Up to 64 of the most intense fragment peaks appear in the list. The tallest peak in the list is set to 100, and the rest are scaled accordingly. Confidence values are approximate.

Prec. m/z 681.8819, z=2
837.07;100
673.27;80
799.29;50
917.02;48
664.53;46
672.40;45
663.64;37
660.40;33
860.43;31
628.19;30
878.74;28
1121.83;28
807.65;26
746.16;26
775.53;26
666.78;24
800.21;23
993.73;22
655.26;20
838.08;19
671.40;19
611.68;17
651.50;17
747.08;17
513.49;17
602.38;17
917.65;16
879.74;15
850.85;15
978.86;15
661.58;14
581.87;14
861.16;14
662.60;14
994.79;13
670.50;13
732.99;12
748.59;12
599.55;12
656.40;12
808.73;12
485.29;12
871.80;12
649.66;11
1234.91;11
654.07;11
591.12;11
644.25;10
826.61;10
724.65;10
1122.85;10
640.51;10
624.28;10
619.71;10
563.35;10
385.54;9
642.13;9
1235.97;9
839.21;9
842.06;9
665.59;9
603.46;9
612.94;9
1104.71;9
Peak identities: y3 +PIR 385.54 | y5 +GA 513.49 | y6 +F 660.40 | y7 +F 807.65 | y8 +A 878.74 | y9 +D 993.73 | y10 +Q 1121.83 | y11 +L 1234.91 | b4 485.29 | b9 978.86 | y10-17 1104.71 | p-18^2 673.27 | y6 iso1 661.58 | y7 iso1 808.73 | y8 iso1 879.74 | y9 iso1 994.79 | y10 iso1 1122.85 | y11 iso1 1235.97
Likeliest peptide: KLQDAFFGAPIR (very strong, 99%)
Formula: C64H99N17O16
Calculated mass: 1361.7456 Da
Explained intensity: 28%
Cleavages seen: 8 of 11
Measured neutral mass: 1361.749 Da
Order taken from the database: G8-A9, P10-R12

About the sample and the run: Taxon: Selaginella moellendorffii. Digestion protease: trypsin. Instrument | Orbitrap Fusion Lumos. Low-resolution MS/MS; allow 0.5 m/z on fragment masses.